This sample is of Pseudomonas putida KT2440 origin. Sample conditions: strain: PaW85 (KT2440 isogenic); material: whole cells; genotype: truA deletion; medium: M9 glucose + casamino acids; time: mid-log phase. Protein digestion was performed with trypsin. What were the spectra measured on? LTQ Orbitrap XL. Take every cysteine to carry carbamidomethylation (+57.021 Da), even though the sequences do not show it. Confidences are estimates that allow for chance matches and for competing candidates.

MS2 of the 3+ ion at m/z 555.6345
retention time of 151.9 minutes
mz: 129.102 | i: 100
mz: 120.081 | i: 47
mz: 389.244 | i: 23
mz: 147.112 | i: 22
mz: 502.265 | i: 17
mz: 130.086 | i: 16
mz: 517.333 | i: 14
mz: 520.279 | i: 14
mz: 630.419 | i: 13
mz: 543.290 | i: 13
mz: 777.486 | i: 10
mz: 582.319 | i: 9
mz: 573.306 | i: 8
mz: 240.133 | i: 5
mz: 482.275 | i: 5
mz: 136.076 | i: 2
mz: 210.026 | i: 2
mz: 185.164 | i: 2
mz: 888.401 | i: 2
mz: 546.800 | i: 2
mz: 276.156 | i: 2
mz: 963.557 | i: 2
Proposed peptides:
1. (-17.03)-QYKVAEGEFLKIEK [0.99]
Modifications: cyclisation to pyroglutamate on the N-terminus | Elemental formula: C78H121N17O23 | Calculated mass: 1663.8821 Da | Precursor mass error: -0.3 ppm | Share of listed intensity explained: 89% | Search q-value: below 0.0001 | Taxon: Pseudomonas putida | Order not fixed by the main ion series: Q1-V4, G7-E8
Fragment annotation: 120.081 (F immonium) | 129.102 (y1-H2O) | 130.086 (y1-NH3) | 136.076 (Y immonium) | 147.112 (y1) | 276.156 (y2) | 389.244 (y3) | 482.275 (y8++) | 502.265 (b4) | 517.333 (y4) | 546.800 (y9++) | 573.306 (b5) | 582.319 (y10++) | 630.419 (y5) | 777.486 (y6) | 888.401 (b8) | 963.557 (y8)